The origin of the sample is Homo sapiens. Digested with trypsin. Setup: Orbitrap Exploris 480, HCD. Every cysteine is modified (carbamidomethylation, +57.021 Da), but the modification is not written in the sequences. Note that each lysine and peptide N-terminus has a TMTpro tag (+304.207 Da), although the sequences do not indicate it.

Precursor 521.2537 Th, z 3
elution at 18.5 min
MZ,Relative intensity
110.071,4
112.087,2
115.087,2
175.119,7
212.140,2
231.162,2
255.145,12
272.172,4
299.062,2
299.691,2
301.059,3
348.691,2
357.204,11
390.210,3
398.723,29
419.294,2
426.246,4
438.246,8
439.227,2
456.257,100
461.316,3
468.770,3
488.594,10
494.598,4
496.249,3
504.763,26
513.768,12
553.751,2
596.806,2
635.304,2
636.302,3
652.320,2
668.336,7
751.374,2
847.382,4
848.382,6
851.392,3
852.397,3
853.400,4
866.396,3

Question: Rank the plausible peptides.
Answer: RHDT(+79.97)PDPSPR, firm, 99%

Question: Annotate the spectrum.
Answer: 175.12 is y1 | 272.17 is y2 | 456.26 is y4 | 668.34 is y6 | 461.32 is b1 | 231.16 is b1++ | 299.69 is b2++ | 357.20 is b3++ | 553.75 is b6++ | 255.15 is y2-NH3 | 438.25 is y4-H2O | 439.23 is y4-NH3 | 751.37 is y7-H3PO4 | 866.40 is y8-H3PO4 | 348.69 is b3-NH3++ | 398.72 is b4-H3PO4++ | 504.76 is b6-H3PO4++ | 596.81 is b8-H3PO4++ | 488.59 is precursor-H3PO4+++ | 110.07 is imm. H | 112.09 is imm. R-NH3

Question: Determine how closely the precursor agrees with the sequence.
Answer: The deviation from the calculated m/z of 521.2530 is +1.4 ppm.